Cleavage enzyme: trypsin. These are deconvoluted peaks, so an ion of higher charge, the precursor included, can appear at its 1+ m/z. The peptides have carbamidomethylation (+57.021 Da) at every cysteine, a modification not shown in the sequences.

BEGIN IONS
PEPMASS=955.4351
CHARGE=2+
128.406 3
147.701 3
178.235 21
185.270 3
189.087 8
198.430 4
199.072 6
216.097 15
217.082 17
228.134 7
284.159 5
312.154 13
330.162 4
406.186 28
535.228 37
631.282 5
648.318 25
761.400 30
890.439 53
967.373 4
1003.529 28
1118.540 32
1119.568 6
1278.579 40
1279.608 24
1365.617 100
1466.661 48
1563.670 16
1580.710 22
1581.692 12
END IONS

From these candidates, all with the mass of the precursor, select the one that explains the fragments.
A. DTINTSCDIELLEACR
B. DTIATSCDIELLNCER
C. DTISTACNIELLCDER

Final answer: A, DTINTSCDIELLEACR.

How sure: very high
Fragment assignments:
406.186  y3
535.228  y4
648.318  y5
761.400  y6
890.439  y7
1003.529  y8
1118.540  y9
1278.579  y10
1365.617  y11
1466.661  y12
1580.710  y13
217.082  b2
330.162  b3
631.282  y5-NH3
1563.670  y13-NH3
199.072  b2-H2O
312.154  b3-H2O
189.087  a2
216.097  NT internal
228.134  IN internal